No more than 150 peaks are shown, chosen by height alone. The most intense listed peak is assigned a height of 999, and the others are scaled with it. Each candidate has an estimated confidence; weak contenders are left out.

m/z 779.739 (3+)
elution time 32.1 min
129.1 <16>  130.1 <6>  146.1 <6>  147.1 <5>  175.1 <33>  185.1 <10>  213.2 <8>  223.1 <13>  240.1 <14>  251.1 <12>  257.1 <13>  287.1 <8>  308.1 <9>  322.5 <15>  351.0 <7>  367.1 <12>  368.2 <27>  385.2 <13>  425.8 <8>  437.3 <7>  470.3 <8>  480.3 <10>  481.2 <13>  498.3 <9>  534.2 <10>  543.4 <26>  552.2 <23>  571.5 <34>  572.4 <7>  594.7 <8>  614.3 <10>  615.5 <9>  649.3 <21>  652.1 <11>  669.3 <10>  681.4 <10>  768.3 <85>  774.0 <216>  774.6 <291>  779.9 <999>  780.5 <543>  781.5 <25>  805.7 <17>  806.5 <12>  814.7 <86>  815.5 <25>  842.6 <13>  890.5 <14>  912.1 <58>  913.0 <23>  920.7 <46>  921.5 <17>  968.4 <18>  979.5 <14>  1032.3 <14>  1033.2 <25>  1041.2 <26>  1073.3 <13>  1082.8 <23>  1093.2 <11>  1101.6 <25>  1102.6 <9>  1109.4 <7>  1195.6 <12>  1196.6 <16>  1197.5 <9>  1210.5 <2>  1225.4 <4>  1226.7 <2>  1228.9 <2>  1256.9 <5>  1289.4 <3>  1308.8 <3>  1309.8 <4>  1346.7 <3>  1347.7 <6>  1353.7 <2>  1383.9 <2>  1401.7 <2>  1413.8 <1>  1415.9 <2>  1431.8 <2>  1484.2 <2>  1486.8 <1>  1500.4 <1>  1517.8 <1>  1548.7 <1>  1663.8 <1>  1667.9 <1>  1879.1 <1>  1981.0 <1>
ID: QQQLPDGTGRDLNAAEALQRR, high
Mods: none; Theoretical neutral mass: 2336.1945 Da; Share of listed intensity explained: 29%; Bond coverage: 7 of 20; Protein match: Spectrin beta chain (Sptbn2, Q68FG2); Organism: Mus musculus
Peak assignments: y1 = 175.1 | b2-NH3 = 240.1 | b2 = 257.1 | y5++ = 322.5 | b3-H2O = 367.1 | b3-NH3 = 368.2 | b3 = 385.2 | a4 = 470.3 | b4-H2O = 480.3 | b4-NH3 = 481.2 | b4 = 498.3 | y15+++ = 543.4 | y10++ = 571.5 | y17+++ = 614.3 | p-H2O+++ = 774.0 | b15-H2O++ = 774.6 | y15++ = 814.7 | y17++ = 920.7 | y19++ = 1041.2 | b11 = 1196.6 | b11 13C = 1197.5

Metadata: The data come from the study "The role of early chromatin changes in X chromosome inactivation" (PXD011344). Source species: Mus musculus. Sample details: strain: TX1072 female embryonic stem cell line or derived clone; material: embryonic stem cell nuclear extract; extract: anti-FLAG immunoprecipitation, on-bead digest. Protein cleavage by trypsin. Instrument used: Orbitrap Fusion. Fragmentation used: HCD. Fragment tolerance: 0.5 m/z.